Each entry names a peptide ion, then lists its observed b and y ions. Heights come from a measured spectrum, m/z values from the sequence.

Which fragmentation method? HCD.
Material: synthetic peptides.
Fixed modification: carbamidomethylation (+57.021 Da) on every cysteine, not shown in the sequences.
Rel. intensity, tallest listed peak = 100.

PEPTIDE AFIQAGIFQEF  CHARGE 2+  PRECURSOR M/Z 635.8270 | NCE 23
[166.086, 100%] (y1)
[219.113, 25%] (b2)
[295.129, 25%] (y2)
[332.197, 19%] (b3)
[423.187, 17%] (y3)
[460.255, 25%] (b4)
[531.293, 24%] (b5)
[570.256, 50%] (y4)
[588.314, 24%] (b6)
[701.398, 62%] (b7)
[740.361, 14%] (y6)
[811.398, 32%] (y7)
[848.466, 20%] (b8)
[939.457, 19%] (y8)
[976.525, 30%] (b9)

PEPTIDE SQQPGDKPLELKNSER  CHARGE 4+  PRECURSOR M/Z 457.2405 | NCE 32
[175.119, 17%] (y1)
[216.098, 48%] (b2)
[253.122, 1%] (y4++)
[304.162, 4%] (y2)
[317.169, 17%] (y5++)
[344.156, 8%] (b3)
[362.536, 8%] (y9+++)
[373.711, 31%] (y6++)
[391.194, 20%] (y3)
[405.235, 2%] (y10+++)
[438.233, 5%] (y7++)
[443.577, 1%] (y11+++)
[462.584, 8%] (y12+++)
[476.248, 1%] (b9++)
[494.775, 10%] (y8++)
[494.935, 95%] (y13+++)
[505.237, 100%] (y4)
[508.267, 4%] (b14+++)
[543.301, 53%] (y9++)
[607.349, 18%] (y10++)
[633.331, 41%] (y5)
[664.862, 5%] (y11++)
[693.373, 26%] (y12++)
[718.381, 2%] (b13++)
[741.899, 24%] (y13++)
[746.416, 21%] (y6)
[875.458, 15%] (y7)
[988.542, 4%] (y8)
[1085.595, 14%] (y9)

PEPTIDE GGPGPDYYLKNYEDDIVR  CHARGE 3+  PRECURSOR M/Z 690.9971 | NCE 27
[115.050, 4%] (b2)
[175.119, 7%] (y1)
[212.103, 11%] (b3)
[269.124, 35%] (b4)
[274.187, 3%] (y2)
[366.177, 2%] (b5)
[387.271, 11%] (y3)
[455.219, 2%] (y7++)
[481.204, 2%] (b6)
[502.298, 12%] (y4)
[512.241, 2%] (y8++)
[524.759, 5%] (b10++)
[576.288, 19%] (y9++)
[581.780, 1%] (b11++)
[617.325, 23%] (y5)
[632.830, 10%] (y10++)
[644.267, 3%] (b7)
[663.312, 1%] (b12++)
[714.362, 14%] (y11++)
[727.833, 1%] (b13++)
[746.368, 31%] (y6)
[785.346, 1%] (b14++)
[795.894, 28%] (y12++)
[842.860, 2%] (b15++)
[853.407, 9%] (y13++)
[901.933, 100%] (y14++)
[909.431, 19%] (y7)
[920.415, 5%] (b9)
[930.444, 75%] (y15++)
[978.971, 15%] (y16++)
[1023.474, 29%] (y8)
[1048.510, 2%] (b10)
[1151.569, 8%] (y9)
[1162.553, 2%] (b11)
[1264.653, 3%] (y10)
[1427.717, 1%] (y11)

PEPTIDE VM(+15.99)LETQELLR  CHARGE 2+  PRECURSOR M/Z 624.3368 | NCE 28
[175.119, 8%] (y1)
[247.111, 65%] (b2)
[288.203, 6%] (y2)
[360.195, 14%] (b3)
[380.222, 1%] (y6++)
[401.287, 6%] (y3)
[444.743, 1%] (y7++)
[489.238, 5%] (b4)
[501.285, 1%] (y8++)
[530.330, 7%] (y4)
[574.803, 15%] (y9++)
[590.285, 1%] (b5)
[658.388, 11%] (y5)
[718.344, 1%] (b6)
[759.436, 37%] (y6)
[847.387, 1%] (b7)
[888.479, 40%] (y7)
[960.471, 1%] (b8)
[1001.563, 100%] (y8)
[1073.555, 1%] (b9)
[1148.598, 3%] (y9)

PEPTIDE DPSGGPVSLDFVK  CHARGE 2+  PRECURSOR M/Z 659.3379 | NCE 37
[147.113, 58%] (y1)
[213.087, 86%] (b2)
[246.181, 27%] (y2)
[300.119, 46%] (b3)
[357.140, 8%] (b4)
[393.250, 43%] (y3)
[414.162, 41%] (b5)
[452.761, 29%] (y8++)
[508.277, 48%] (y4)
[511.215, 5%] (b6)
[601.824, 22%] (y12++)
[610.283, 9%] (b7)
[621.361, 28%] (y5)
[708.393, 100%] (y6)
[807.461, 21%] (y7)
[810.399, 10%] (b9)
[904.514, 80%] (y8)
[925.426, 9%] (b10)
[961.535, 52%] (y9)
[1018.557, 88%] (y10)
[1105.589, 85%] (y11)